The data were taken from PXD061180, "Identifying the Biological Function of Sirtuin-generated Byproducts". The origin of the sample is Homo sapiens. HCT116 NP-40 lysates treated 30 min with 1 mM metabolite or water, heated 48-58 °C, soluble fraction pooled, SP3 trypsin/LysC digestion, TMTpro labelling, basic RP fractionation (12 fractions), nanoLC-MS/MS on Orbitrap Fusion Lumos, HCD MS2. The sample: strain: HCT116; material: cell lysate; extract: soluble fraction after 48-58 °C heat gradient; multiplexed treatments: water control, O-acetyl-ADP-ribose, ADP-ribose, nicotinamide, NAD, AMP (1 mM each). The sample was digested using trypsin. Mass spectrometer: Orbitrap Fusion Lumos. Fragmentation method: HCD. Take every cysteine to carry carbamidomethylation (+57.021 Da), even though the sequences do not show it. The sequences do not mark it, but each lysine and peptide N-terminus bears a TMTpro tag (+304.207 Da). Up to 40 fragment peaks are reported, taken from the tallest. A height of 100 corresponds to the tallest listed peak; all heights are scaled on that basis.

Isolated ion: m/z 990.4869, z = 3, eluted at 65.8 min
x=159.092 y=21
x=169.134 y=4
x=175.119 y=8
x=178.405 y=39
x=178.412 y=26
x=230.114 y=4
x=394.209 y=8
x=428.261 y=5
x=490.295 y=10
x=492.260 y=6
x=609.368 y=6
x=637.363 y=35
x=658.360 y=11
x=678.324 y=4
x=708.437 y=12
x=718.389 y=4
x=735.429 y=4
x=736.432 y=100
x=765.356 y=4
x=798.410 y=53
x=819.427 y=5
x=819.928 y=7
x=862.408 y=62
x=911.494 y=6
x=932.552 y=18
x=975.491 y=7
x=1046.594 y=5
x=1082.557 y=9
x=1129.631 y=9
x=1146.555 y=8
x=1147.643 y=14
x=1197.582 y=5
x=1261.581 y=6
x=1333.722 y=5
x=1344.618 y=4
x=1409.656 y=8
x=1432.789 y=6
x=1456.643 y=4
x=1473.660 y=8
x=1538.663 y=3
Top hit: GQFVPVGGTWVEM[Oxidation]DGNLPSGEAM[Oxidation]VR
Assignment confidence: 99%
Cleavages seen: 16 of 24
From protein: Alpha-mannosidase 2C1 (MAN2C1, Q9NTJ4)
Location: 324-348
Taxon: Homo sapiens
Measured neutral mass: 2968.439 Da
Stretches of unproven order: G1-Q2, P5-V6, E12-M13, G15-N16, G20-E21, A22-V24
Peaks accounted for: Imm-W (159.09), y(1) (175.12), y(4)-CH4SO (428.26), b(2) (490.30), y(4) (492.26), a(3) (609.37), b(3) (637.36), y(6) (678.32), a(4) (708.44), b(4) (736.43), y(7) (765.36), y(8)-CH4SO (798.41), y(8) (862.41), y(9)-CH4SO (911.49), b(6) (932.55), y(9) (975.49), b(8) (1046.59), y(11)-CH4SO (1082.56), b(9)-H2O (1129.63), y(11) (1146.56), b(9) (1147.64), y(12)-CH4SO (1197.58), y(12) (1261.58), b(10) (1333.72), y(13)-CH4SO (1344.62), b(11) (1432.79), y(14)-CH4SO (1473.66)